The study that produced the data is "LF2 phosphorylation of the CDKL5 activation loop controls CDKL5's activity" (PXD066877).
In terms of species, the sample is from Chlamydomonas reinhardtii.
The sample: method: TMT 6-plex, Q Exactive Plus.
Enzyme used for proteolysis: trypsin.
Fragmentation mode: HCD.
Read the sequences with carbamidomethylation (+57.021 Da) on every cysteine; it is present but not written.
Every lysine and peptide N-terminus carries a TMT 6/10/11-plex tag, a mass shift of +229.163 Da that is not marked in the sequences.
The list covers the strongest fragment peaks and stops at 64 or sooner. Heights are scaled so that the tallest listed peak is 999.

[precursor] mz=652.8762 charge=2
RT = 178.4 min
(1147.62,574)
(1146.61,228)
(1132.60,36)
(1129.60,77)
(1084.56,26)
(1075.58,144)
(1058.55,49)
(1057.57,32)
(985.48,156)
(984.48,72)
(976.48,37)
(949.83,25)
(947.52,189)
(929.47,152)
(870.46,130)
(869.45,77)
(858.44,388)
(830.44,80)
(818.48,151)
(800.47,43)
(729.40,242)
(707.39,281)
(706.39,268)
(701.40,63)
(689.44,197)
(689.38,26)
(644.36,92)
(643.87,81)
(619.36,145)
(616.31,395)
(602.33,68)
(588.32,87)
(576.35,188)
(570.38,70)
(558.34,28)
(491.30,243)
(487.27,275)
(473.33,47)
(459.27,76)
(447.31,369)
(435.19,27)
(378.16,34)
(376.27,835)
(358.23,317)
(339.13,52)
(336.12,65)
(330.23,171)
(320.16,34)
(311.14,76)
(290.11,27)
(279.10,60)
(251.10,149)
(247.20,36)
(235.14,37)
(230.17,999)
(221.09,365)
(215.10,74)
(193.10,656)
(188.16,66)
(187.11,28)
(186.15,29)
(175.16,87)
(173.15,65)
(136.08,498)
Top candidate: QEELEAK, almost certain
Mods: only the fixed ones | Cleavages seen: 6 of 6 | Precursor neutral mass: 1303.738 Da | Order not fixed by the main ion series: none
Fragment assignments:
(1147.62,574) (?)
(1146.61,228) (?)
(1132.60,36) (?)
(1129.60,77) (?)
(1084.56,26) (?)
(1075.58,144) (?)
(1058.55,49) (?)
(1057.57,32) (?)
(985.48,156) (?)
(984.48,72) (?)
(976.48,37) (?)
(949.83,25) (?)
(947.52,189) (y6)
(929.47,152) (b6)
(870.46,130) (?)
(869.45,77) (?)
(858.44,388) (b5)
(830.44,80) (a5)
(818.48,151) (y5)
(800.47,43) (y5-H2O)
(729.40,242) (b4)
(707.39,281) (?)
(706.39,268) (?)
(701.40,63) (a4)
(689.44,197) (y4)
(689.38,26) (?)
(644.36,92) (precursor-NH3++)
(643.87,81) (precursor-H2O++)
(619.36,145) (?)
(616.31,395) (b3)
(602.33,68) (?)
(588.32,87) (a3)
(576.35,188) (y3)
(570.38,70) (?)
(558.34,28) (y3-H2O)
(491.30,243) (?)
(487.27,275) (b2)
(473.33,47) (?)
(459.27,76) (a2)
(447.31,369) (y2)
(435.19,27) (?)
(378.16,34) (?)
(376.27,835) (y1)
(358.23,317) (b1)
(339.13,52) (?)
(336.12,65) (?)
(330.23,171) (a1)
(320.16,34) (?)
(311.14,76) (?)
(290.11,27) (?)
(279.10,60) (?)
(251.10,149) (?)
(247.20,36) (?)
(235.14,37) (?)
(230.17,999) (tag ion)
(221.09,365) (?)
(215.10,74) (?)
(193.10,656) (?)
(188.16,66) (?)
(187.11,28) (?)
(186.15,29) (?)
(175.16,87) (?)
(173.15,65) (?)
(136.08,498) (?)